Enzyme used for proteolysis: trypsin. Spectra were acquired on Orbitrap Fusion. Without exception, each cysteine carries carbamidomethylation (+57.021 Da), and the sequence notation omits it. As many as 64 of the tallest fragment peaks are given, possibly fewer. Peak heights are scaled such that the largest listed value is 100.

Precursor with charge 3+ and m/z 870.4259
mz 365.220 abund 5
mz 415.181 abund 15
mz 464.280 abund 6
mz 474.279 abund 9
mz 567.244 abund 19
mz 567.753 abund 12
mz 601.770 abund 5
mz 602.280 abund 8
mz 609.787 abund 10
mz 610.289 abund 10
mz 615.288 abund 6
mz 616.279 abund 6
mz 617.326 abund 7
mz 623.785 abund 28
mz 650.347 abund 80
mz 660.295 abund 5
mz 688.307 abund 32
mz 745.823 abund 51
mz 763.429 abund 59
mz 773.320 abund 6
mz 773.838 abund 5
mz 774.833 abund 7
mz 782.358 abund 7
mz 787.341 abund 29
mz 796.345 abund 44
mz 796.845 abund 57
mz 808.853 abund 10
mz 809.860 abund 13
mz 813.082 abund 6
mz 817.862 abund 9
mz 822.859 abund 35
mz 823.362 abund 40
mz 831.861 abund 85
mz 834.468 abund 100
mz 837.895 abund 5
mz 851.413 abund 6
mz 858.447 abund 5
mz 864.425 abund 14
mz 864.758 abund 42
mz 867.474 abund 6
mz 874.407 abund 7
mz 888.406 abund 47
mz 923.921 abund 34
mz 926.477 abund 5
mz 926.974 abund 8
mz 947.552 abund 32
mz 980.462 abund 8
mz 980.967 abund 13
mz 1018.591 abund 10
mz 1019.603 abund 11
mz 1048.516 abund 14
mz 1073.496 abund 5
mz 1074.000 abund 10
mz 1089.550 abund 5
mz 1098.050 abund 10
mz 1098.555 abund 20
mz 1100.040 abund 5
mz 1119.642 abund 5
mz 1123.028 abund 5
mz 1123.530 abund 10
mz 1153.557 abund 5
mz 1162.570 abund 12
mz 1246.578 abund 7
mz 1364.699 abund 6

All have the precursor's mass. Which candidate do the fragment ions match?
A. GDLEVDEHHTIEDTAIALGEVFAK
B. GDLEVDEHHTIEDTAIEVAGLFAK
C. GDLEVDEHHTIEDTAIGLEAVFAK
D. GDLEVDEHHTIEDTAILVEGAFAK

Candidate A, GDLEVDEHHTIEDTAIALGEVFAK.

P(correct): 0.99
Fragment annotation: 365.220 y3+; 415.181 b4+; 464.280 y4+; 474.279 y9++; 567.244 b10++; 623.785 b11++; 650.347 y6+; 688.307 b12++; 745.823 b13++; 763.429 y7+; 787.341 b14-H2O++; 796.345 b14++; 796.845 b14++ M+1; 822.859 b15-H2O++; 823.362 b15-H2O++ M+1; 831.861 b15++; 834.468 y8+; 851.413 y23+++; 864.425 parent-H2O+++; 864.758 parent-NH3+++; 888.406 b16++; 923.921 b17++; 926.477 y17++; 926.974 y17++ M+1; 947.552 y9+; 980.462 b18++; 980.967 b18++ M+1; 1018.591 y10+; 1019.603 y10+ M+1; 1048.516 y19++; 1073.496 b20++; 1074.000 b20++ M+1; 1098.050 y20++; 1098.555 y20++ M+1; 1119.642 y11+; 1123.028 b21++; 1123.530 b21++ M+1; 1153.557 y21-H2O++; 1162.570 y21++